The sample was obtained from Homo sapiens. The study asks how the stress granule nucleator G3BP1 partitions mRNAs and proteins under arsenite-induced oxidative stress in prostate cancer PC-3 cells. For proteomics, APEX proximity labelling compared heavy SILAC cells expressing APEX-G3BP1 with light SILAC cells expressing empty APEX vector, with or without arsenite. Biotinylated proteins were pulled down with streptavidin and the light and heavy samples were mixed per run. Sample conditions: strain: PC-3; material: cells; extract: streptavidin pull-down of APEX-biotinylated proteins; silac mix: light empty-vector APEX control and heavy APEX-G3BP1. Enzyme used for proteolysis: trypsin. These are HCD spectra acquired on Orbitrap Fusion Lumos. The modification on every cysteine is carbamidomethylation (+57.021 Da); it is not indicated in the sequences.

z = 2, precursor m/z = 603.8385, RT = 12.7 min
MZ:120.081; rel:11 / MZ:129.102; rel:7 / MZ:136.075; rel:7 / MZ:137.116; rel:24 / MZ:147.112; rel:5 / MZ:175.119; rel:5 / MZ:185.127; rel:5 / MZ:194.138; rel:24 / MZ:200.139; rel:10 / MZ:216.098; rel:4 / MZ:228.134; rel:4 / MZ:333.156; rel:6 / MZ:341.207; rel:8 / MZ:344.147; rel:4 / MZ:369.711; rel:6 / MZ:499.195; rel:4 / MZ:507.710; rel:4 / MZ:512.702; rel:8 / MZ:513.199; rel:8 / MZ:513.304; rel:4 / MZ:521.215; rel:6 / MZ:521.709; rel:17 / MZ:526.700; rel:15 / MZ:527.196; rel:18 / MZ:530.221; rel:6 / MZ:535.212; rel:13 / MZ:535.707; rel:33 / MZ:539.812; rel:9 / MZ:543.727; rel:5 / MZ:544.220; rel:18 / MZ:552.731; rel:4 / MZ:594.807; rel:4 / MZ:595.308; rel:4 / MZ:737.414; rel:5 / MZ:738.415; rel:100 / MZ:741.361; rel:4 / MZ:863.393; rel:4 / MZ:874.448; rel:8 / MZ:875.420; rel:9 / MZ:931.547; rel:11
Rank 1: GAFGK[Label:13C(6)15N(2)]PQGTVAR[Label:13C(6)15N(4)], almost certain, 99%
Mods: a heavy SILAC label on K5 and a heavy SILAC label on R12
Elemental formula: C40[13C]12H85N11[15N]6O15
Precursor mass error: -0.9 ppm
Matched intensity: 35%
Cleavages seen: 6 of 11
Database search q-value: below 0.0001
Measured neutral mass: 1205.662 Da
Residues the ladder does not order: G1-A2, P6-Q7, G8-A11
Fragment ions: 738.415 y7 | 931.547 y9 | 120.081 imm F | 539.812 y10^2 | 341.207 FGK[Label:13C(6)15N(2)] internal | 333.156 b4 | 369.711 y7^2 | 185.127 y1 | 513.304 y5